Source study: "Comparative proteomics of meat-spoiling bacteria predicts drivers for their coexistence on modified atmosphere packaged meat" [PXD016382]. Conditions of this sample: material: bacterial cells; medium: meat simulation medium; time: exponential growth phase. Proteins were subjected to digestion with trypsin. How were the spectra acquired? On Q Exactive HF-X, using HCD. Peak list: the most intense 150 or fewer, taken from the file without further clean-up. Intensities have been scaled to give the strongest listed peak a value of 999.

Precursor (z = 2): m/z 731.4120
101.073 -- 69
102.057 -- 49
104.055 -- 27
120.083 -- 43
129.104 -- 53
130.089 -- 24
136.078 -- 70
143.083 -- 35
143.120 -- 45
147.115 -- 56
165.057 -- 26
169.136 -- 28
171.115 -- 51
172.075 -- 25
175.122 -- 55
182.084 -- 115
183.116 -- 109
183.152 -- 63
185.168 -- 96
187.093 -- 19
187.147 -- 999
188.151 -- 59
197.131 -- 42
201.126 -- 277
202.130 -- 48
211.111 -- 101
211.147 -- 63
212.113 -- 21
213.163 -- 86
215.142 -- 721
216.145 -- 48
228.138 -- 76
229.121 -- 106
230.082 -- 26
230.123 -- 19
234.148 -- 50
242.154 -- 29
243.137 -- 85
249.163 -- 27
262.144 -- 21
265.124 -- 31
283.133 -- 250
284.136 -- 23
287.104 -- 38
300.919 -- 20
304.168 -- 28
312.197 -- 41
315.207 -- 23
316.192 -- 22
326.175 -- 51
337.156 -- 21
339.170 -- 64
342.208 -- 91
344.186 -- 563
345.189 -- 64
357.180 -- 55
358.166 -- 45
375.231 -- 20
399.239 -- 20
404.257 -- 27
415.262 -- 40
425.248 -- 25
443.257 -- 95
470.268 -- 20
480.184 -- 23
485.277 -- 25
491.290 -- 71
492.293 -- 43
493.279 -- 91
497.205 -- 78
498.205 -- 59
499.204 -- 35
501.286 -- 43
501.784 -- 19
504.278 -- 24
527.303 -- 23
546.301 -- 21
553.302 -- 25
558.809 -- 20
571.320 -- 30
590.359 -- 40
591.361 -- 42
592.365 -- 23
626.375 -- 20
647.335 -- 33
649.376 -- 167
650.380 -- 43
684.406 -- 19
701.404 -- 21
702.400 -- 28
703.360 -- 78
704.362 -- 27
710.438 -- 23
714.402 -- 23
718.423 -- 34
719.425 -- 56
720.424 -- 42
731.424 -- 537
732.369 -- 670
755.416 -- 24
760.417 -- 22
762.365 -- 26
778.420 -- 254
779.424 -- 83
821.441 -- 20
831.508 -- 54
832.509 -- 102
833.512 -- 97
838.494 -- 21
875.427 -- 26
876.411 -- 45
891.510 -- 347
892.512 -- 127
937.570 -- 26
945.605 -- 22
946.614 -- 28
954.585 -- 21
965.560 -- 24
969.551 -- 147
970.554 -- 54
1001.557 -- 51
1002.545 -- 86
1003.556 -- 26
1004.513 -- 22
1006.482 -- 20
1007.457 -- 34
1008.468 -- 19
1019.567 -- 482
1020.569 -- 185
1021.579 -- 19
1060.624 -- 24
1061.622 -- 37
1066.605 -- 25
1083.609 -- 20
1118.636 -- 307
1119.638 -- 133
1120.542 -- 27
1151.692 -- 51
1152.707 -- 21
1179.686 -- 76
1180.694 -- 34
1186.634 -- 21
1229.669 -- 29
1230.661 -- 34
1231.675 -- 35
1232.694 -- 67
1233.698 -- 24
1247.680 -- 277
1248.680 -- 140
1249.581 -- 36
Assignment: TLEVQLERPITY (prob. 0.99)
Elemental formula: C66H108N16O21 | Calculated monoisotopic mass: 1460.7875 Da | Matched intensity: 65% | Bond coverage: 10 of 11
Fragment ions:
* 101.073 = Imm-Q
* 102.057 = Imm-E
* 136.078 = Imm-Y
* 182.084 = y1
* 183.152 = PI-CO internal
* 187.147 = a2
* 188.151 = a2 iso1
* 197.131 = b2-H2O
* 201.126 = EV-CO internal
* 202.130 = EV-CO internal iso1
* 211.111 = EV-H2O internal
* 211.147 = PI internal
* 212.113 = EV-H2O internal iso1
* 215.142 = b2
* 216.145 = b2 iso1
* 228.138 = VQ internal
* 229.121 = EV internal
* 230.123 = EV internal iso1
* 242.154 = QL internal
* 243.137 = LE internal
* 265.124 = y2-H2O
* 283.133 = y2
* 284.136 = y2 iso1
* 312.197 = PIT internal
* 316.192 = a3
* 326.175 = b3-H2O
* 339.170 = EVQ-H2O internal
* 342.208 = LEV internal
* 344.186 = b3
* 345.189 = b3 iso1
* 357.180 = EVQ internal
* 399.239 = LER internal
* 415.262 = a4
* 425.248 = b4-H2O
* 443.257 = b4
* 470.268 = LEVQ internal
* 485.277 = b8 2+
* 501.286 = y8-H2O 2+
* 501.784 = y8-H2O 2+ iso1
* 527.303 = QLER internal
* 553.302 = b5-H2O
* 571.320 = b5
* 649.376 = y5
* 650.380 = y5 iso1
* 684.406 = b6
* 760.417 = y6-H2O
* 778.420 = y6
* 779.424 = y6 iso1
* 891.510 = y7
* 892.512 = y7 iso1
* 969.551 = b8
* 970.554 = b8 iso1
* 1001.557 = y8-H2O
* 1002.545 = y8-NH3
* 1003.556 = y8-NH3 iso1
* 1019.567 = y8
* 1020.569 = y8 iso1
* 1021.579 = y8 iso2
* 1066.605 = b9
* 1118.636 = y9
* 1119.638 = y9 iso1
* 1151.692 = a10
* 1179.686 = b10
* 1180.694 = b10 iso1
* 1229.669 = y10-H2O
* 1230.661 = y10-NH3
* 1231.675 = y10-NH3 iso1
* 1247.680 = y10
* 1248.680 = y10 iso1